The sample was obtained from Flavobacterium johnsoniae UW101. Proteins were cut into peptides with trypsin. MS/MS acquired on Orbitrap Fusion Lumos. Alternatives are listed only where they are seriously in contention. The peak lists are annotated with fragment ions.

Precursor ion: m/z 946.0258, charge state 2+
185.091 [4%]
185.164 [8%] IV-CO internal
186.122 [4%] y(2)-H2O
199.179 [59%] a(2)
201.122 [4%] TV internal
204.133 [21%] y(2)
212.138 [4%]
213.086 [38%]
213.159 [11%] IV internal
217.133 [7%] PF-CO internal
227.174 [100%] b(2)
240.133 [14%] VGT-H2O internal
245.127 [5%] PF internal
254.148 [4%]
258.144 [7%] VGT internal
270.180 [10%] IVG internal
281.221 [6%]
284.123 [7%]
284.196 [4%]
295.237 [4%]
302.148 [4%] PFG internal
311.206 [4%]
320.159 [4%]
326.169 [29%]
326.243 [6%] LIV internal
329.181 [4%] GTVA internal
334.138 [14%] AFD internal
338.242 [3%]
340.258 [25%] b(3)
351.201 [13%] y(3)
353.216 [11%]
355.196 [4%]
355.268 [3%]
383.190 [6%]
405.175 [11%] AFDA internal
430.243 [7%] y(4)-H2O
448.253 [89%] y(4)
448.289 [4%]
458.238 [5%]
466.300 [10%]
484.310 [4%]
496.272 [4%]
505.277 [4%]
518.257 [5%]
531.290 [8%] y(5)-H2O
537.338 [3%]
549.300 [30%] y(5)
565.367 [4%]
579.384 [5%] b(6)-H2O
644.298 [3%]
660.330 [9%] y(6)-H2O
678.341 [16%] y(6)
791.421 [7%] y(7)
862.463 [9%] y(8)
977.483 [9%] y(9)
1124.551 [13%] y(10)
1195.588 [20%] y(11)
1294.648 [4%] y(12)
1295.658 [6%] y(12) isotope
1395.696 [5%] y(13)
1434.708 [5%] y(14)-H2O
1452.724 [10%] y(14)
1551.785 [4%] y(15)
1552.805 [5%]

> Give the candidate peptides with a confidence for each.
LLIVGTVAFDAIETPFGK [99%]

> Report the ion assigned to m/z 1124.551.
The peak at m/z 1124.551 belongs to y(10), i.e. the last 10 residues (FDAIETPFGK), charge 1+.